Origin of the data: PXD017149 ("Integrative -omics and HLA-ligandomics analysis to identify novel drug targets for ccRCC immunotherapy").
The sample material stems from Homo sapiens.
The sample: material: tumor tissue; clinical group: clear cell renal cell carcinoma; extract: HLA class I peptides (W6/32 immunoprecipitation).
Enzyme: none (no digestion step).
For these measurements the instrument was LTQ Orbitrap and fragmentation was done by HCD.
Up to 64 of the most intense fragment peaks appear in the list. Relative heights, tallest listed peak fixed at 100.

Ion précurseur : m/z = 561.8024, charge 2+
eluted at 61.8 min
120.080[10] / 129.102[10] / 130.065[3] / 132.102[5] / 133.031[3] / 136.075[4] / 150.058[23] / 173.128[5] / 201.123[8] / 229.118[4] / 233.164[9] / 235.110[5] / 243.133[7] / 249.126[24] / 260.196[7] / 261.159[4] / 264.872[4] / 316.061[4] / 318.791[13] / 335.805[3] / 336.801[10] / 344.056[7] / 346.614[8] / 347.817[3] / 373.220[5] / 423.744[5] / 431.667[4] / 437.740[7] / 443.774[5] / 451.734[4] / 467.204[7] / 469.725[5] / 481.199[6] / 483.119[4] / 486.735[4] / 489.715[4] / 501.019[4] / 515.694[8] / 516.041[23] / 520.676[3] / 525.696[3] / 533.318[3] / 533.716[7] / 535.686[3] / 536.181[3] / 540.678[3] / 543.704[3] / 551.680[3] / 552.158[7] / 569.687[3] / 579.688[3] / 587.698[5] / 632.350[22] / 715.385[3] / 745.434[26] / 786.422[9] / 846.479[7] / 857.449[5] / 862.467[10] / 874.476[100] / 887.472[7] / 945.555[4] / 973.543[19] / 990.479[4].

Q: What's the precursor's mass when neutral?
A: Evaluating 2 × (m/z − 1.00728) gives 1121.590 Da.

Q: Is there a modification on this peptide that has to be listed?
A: No, there is none to report.

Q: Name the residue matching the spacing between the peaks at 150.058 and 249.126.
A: They sit 99.068 apart, and that matches valine (V) (residue mass 99.068).

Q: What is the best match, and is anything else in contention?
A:
* QRTFVLEVM, high, 95%

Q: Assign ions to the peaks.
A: 874.48 b7, 745.43 b6, 249.13 y2, 150.06 y1, 632.35 b5, 973.54 b8, 120.08 immonium F, 201.12 internal EV-CO, 437.74 b7^2, 846.48 a7, 243.13 internal LE, 857.45 b7-NH3, 373.22 b6^2, 229.12 internal EV, 945.56 a8

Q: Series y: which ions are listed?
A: y1 and y2.

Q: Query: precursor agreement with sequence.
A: The calculated m/z is 561.8024, so the error is -0.1 ppm.

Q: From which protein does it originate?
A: ATP-dependent 6-phosphofructokinase, liver type (PFKL, P17858), residues 200 to 208 (other genes whose proteins hold it: 2).